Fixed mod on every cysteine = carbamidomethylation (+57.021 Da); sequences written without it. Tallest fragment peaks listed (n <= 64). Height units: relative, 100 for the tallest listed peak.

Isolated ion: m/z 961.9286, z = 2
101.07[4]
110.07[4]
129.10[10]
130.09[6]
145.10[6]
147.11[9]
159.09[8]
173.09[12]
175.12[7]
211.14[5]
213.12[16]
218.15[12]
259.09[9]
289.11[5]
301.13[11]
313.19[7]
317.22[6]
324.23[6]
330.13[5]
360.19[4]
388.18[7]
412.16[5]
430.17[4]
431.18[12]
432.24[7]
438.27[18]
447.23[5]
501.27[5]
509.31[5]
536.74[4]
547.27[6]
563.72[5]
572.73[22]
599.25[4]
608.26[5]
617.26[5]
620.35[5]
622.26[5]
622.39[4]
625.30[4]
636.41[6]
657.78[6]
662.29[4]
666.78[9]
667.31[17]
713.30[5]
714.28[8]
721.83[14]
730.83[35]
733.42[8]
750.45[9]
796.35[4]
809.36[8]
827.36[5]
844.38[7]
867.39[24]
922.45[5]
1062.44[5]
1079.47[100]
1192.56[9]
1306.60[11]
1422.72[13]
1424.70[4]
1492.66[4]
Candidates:
* TAEEWNIPDAEGYANSR	very high, 99%
Modifications: none
Chemical formula: C82H119N23O31
Calculated mass: 1921.8442 Da
Mass error: -0.8 ppm
Bonds covered: 10 of 16
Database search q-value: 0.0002
Neutral mass: 1921.843 Da
Residues whose order the peaks leave open: T1-A2, P8-D9, G12-Y13, A14-S16
Marked peaks:
101.07[4] n/a
110.07[4] n/a
129.10[10] n/a
130.09[6] n/a
145.10[6] a2
147.11[9] n/a
159.09[8] imm W
173.09[12] b2
175.12[7] y1
211.14[5] int. IP
213.12[16] n/a
218.15[12] n/a
259.09[9] int. EE
289.11[5] n/a
301.13[11] int. WN
313.19[7] n/a
317.22[6] n/a
324.23[6] n/a
330.13[5] int. AEE
360.19[4] n/a
388.18[7] n/a
412.16[5] int. EWN-H2O
430.17[4] int. EWN
431.18[12] b4
432.24[7] n/a
438.27[18] n/a
447.23[5] y4
501.27[5] n/a
509.31[5] n/a
536.74[4] n/a
547.27[6] n/a
563.72[5] n/a
572.73[22] n/a
599.25[4] b5-H2O
608.26[5] n/a
617.26[5] b5
620.35[5] n/a
622.26[5] n/a
622.39[4] n/a
625.30[4] n/a
636.41[6] n/a
657.78[6] n/a
662.29[4] n/a
666.78[9] n/a
667.31[17] y6
713.30[5] n/a
714.28[8] b6-NH3
721.83[14] n/a
730.83[35] n/a
733.42[8] n/a
750.45[9] n/a
796.35[4] y7
809.36[8] n/a
827.36[5] b7-NH3
844.38[7] b7
867.39[24] y8
922.45[5] n/a
1062.44[5] y10-NH3
1079.47[100] y10
1192.56[9] y11
1306.60[11] y12
1422.72[13] n/a
1424.70[4] n/a
1492.66[4] n/a

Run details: The peptides result from digestion with trypsin. For these measurements the instrument was Q Exactive HF and fragmentation was done by HCD.